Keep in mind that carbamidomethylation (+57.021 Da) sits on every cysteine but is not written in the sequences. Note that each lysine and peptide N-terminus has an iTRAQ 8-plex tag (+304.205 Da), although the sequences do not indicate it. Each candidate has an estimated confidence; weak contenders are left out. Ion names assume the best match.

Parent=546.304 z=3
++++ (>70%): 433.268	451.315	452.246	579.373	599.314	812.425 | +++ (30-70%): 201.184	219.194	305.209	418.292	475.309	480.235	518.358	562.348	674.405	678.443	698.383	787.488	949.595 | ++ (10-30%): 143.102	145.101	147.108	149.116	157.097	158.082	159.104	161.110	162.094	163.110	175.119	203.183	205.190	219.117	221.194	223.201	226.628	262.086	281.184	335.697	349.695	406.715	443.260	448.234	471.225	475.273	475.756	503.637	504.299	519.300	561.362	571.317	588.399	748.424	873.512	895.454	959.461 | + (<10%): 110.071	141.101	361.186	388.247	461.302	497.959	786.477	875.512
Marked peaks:
y1	451.315
y2	579.373
b1	452.246
b2	599.314
b4	812.425
y2-NH3	562.348
b3	698.383
y3	678.443
cleaved tag	305.209
b5	959.461
y2-H2O	561.362
b4-CH4SO	748.424
a2	571.317
int(FVN)	361.186
Best match: M[Oxidation]FVNM[Oxidation]VQK
Confidence: firm
Close rivals: none close
Elemental formula: C58[13C]14H121N17[15N]2O19S2
Monoisotopic mass: 1635.8938 Da
Share of listed intensity explained: 38%
Bonds covered: 7 of 7
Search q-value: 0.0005
Protein: Eukaryotic translation initiation factor 3 subunit D (PTTT1_LOCUS9640, A0A8J9S1W0)
Taxon: Phaeodactylum tricornutum
Stretches of unproven order: none

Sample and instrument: Taxon: Phaeodactylum tricornutum. Experimental condition: material: cells. Digest: trypsin. Tandem mass spectra were obtained on LTQ Orbitrap Velos.